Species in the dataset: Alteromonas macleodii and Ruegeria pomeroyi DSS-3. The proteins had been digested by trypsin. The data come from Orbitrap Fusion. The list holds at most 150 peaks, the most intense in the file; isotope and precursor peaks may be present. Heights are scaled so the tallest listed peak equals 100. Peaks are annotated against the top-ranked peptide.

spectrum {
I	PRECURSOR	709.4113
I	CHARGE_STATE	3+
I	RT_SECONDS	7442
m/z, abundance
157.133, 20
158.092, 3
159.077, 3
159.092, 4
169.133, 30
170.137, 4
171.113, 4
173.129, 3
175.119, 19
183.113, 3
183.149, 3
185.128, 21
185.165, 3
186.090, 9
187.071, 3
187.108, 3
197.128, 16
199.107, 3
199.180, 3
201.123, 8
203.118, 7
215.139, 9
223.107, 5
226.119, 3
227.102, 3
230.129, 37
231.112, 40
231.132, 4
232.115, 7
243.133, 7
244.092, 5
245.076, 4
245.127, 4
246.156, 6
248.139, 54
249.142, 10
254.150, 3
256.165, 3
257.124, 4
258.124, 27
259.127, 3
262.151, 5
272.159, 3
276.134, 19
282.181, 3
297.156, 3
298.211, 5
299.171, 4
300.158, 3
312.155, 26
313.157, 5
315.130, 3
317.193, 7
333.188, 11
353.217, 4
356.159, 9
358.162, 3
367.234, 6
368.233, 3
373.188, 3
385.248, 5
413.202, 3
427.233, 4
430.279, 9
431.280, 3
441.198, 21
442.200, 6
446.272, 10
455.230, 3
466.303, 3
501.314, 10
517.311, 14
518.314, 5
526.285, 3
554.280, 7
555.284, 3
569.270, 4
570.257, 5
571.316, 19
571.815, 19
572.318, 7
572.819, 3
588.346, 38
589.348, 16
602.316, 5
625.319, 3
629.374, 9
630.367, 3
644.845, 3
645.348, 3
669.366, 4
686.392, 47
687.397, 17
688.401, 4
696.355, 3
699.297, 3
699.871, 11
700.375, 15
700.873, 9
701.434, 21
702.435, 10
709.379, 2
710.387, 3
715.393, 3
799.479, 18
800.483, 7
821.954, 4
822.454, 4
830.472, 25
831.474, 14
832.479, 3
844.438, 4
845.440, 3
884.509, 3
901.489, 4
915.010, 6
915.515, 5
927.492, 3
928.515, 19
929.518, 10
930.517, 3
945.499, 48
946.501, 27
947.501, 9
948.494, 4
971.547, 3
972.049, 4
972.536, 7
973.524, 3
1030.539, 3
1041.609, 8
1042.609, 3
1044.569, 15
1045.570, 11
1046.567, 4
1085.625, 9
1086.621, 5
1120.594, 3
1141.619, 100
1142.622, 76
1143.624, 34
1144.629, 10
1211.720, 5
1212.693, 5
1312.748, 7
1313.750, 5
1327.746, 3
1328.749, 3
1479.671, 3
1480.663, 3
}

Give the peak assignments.
175.119 y1 +R | 246.156 y2 +A | 317.193 y3 +A | 430.279 y4 +L | 501.314 y5 +A | 629.374 y6 +Q | 686.392 y7 +G | 799.479 y8 +L | 928.515 y9 +E | 1041.609 y10 +I | 1211.720 y12 +GL | 1312.748 y13 +T | 821.954 y16^2 +SDK | 915.010 y18^2 +SV | 971.547 y19^2 +L | 185.128 b2 +AL | 298.211 b3 +L | 385.248 b4 +S | 972.536 b10 | 1085.625 b11 +L | 1327.746 b13 +IE | 158.092 y1-NH3 | 669.366 y7-NH3 | 367.234 b4-H2O | 466.303 b5-H2O | 157.133 a2 | 254.150 internal TGL-H2O | 256.165 internal ALA | 257.124 internal GQA | 272.159 internal TGL | 299.171 internal LGQ | 300.158 internal ELG | 368.233 b4-H2O iso1 | 431.280 y4 iso1 | 687.397 y7 iso1 | 688.401 y7 iso2 | 800.483 y8 iso1 | 822.454 y16^2 iso1 | 915.515 y18^2 iso1 | 929.518 y9 iso1 | 930.517 y9 iso2 | 972.049 y19^2 iso1 | 1042.609 y10 iso1 | 1086.621 b11 iso1 | 1313.750 y13 iso1 | 1328.749 b13 iso1

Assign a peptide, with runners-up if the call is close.
- ALLSVSDKTGLIELGQALAAR [99%]